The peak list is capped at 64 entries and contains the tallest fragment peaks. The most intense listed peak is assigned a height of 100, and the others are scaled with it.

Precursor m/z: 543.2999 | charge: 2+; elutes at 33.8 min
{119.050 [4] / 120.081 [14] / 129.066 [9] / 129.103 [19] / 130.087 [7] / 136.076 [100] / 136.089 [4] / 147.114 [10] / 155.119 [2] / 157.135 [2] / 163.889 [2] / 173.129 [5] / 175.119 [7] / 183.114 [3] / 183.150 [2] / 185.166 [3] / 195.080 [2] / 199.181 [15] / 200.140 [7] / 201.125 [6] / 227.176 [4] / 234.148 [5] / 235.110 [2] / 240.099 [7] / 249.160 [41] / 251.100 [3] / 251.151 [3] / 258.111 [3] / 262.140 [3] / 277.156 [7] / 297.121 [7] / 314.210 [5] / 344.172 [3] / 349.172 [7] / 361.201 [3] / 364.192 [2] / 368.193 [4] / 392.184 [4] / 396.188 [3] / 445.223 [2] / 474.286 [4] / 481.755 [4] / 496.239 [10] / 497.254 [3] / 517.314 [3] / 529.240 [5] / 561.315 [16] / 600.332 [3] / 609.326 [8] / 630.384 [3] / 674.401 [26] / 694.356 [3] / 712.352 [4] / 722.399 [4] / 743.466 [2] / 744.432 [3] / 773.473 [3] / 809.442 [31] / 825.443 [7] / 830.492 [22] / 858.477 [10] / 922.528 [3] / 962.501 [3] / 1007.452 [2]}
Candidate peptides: {"YLSIIFSDK": "99%"}
Chemical formula: C52H80N10O15
Monoisotopic mass: 1084.5805 Da
Explained intensity: 59%
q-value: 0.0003
Marked peaks: 120.08: imm. F; 129.10: y1-H2O; 130.09: y1-NH3; 136.08: imm. Y; 147.11: y1; 173.13: LS-CO internal; 183.11: LS-H2O internal; 199.18: II-CO internal; 201.13: LS internal; 227.18: II internal; 235.11: FS internal; 249.16: a2; 262.14: y2; 277.16: b2; 314.21: LSI internal; 349.17: y3; 364.19: b3; 496.24: y4; 609.33: y5; 722.40: y6; 809.44: y7; 922.53: y8

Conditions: The study characterises S-adenosylmethionine synthetase (PfSAMS) of Plasmodium falciparum with a conditional knockdown and proximity-dependent biotin identification (BioID). Parasite lines expressing PfSAMS fused to GFP-BirA were biotin-labelled, and biotinylated proteins from schizonts or gametocytes were enriched on streptavidin and compared with controls to define the PfSAMS interaction network. Sample conditions: organism: Plasmodium falciparum; strain: NF54; extract: streptavidin pull-down of biotinylated proteins; method: nanoLC-MS/MS Orbitrap Exploris 480 DDA positive mode. Peptides were generated by digestion with trypsin. The technique used to fragment the peptides was HCD.